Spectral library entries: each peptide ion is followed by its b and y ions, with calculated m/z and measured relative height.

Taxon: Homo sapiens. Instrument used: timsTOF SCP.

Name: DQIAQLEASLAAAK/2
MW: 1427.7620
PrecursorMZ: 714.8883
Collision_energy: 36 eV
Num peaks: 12
244.093 80 b(2)
289.187 91 y(3)
357.177 87 b(3)
428.214 90 b(4)
560.340 59 y(6)
631.377 94 y(7)
669.357 50 b(6)
760.420 53 y(8)
873.504 100 y(9)
956.468 90 b(9)
1001.563 71 y(10)
1072.600 49 y(11)

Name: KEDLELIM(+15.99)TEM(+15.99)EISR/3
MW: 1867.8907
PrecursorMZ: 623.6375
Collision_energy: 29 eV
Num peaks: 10
441.205 57 y(7)^2
494.755 64 b(8)^2
504.278 100 y(4)
615.298 42 b(5)
651.313 76 y(5)
728.383 42 b(6)
780.356 28 y(6)
870.905 69 y(14)^2
881.403 33 y(7)
1089.550 42 b(9)

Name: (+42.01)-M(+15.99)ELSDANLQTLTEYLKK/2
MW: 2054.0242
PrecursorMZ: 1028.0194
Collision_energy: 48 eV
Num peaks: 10
319.096 100 b(2)
432.180 52 b(3)
519.212 71 b(4)
680.398 47 y(5)
781.445 37 y(6)
819.319 34 b(7)
932.403 32 b(8)
995.577 63 y(8)
1123.636 20 y(9)
1236.720 32 y(10)

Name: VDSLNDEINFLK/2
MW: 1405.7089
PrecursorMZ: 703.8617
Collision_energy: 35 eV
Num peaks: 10
302.135 100 b(3)
407.265 47 y(3)
415.219 78 b(4)
521.308 71 y(4)
529.262 20 b(5)
634.392 78 y(5)
644.289 77 b(6)
763.435 59 y(6)
878.462 34 y(7)
992.505 74 y(8)

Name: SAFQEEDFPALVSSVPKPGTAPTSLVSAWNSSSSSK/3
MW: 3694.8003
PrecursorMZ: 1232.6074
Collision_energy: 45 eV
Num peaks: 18
306.145 55 b(3)
408.209 65 y(4)
434.203 81 b(4)
495.241 47 y(5)
563.246 97 b(5)
582.273 67 y(6)
692.289 47 b(6)
696.316 40 y(7)
769.378 100 y(15)^2
807.316 29 b(7)
953.432 40 y(9)
954.384 39 b(8)
1040.464 33 y(10)
1045.032 66 y(21)^2
1181.598 49 y(24)^2
1371.719 54 y(28)^2
1372.195 64 b(27)^2
1607.759 34 b(15)